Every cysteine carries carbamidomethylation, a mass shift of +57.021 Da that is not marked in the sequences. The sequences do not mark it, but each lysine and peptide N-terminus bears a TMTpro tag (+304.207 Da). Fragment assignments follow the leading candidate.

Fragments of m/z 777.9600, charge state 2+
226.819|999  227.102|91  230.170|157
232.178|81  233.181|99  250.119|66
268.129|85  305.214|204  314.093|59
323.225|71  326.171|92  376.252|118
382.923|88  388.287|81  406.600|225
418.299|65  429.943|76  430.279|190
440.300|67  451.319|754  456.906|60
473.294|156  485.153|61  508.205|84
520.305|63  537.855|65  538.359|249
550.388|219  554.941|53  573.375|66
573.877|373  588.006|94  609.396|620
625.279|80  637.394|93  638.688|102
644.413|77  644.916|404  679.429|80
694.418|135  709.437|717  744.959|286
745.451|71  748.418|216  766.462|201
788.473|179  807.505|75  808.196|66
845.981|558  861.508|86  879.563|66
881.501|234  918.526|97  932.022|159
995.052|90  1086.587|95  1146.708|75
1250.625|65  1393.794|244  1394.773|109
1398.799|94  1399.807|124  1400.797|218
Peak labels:
  451.319 y1 +K
  637.394 y2 +W
  694.418 y3 +G
  807.505 y4 +L
  376.252 b1 +A
  520.305 b3 +GS
  748.418 b5 +VE
  861.508 b6 +L
  918.526 b7 +G
  1086.587 b8-H2O
  305.214 whole tag
Candidate peptides: {"AGSVELGWK": "99%"}
Modified residues: only the fixed ones; Calculated monoisotopic mass: 1553.9063 Da; Explained intensity: 18%; Cleavages seen: 6 of 8; Taxon: Bdellovibrio bacteriovorus; Neutral mass: 1553.905 Da

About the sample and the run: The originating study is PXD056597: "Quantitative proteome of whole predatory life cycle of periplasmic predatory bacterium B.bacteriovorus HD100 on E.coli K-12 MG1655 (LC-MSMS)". This sample is of Bdellovibrio bacteriovorus HD100 origin. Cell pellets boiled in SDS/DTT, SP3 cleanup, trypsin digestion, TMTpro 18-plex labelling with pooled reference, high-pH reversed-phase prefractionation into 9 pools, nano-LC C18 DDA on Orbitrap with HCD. Sample details: strain: HD100 and K-12 MG1655; material: cell pellet; genotype: wild type; medium: Ca/HEPES buffer. Proteins were proteolysed with trypsin. MS instrument: Orbitrap Fusion Lumos.